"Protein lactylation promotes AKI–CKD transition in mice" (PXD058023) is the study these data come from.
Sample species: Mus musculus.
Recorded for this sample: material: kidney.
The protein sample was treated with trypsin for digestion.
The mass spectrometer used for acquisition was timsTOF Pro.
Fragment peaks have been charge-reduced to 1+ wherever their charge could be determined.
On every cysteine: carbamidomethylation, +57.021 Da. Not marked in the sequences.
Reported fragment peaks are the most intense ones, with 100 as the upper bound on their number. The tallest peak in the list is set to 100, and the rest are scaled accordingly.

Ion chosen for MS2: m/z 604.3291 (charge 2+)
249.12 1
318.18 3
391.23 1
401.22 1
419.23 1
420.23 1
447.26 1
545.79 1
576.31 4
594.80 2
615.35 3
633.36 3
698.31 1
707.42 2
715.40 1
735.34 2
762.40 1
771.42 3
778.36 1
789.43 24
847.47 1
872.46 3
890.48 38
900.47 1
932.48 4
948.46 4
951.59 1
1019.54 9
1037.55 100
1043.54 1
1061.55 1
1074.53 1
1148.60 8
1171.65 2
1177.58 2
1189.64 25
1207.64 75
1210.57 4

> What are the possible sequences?
  GIFTK[+86.0368]EDALK 0.90

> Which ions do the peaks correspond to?
y6+ 789.43
y7+ 890.48
y8+ 1037.55
b3+ 318.18
b4+ 419.23
b5+ 633.36
b6+ 762.40
b8+ 948.46
b9+ 1061.55
y6-H2O+ 771.42
y7-H2O+ 872.46
y8-H2O+ 1019.54
b4-H2O+ 401.22
b5-H2O+ 615.35
b9-H2O+ 1043.54
a4+ 391.23
p+ 1207.64
internal-FT 249.12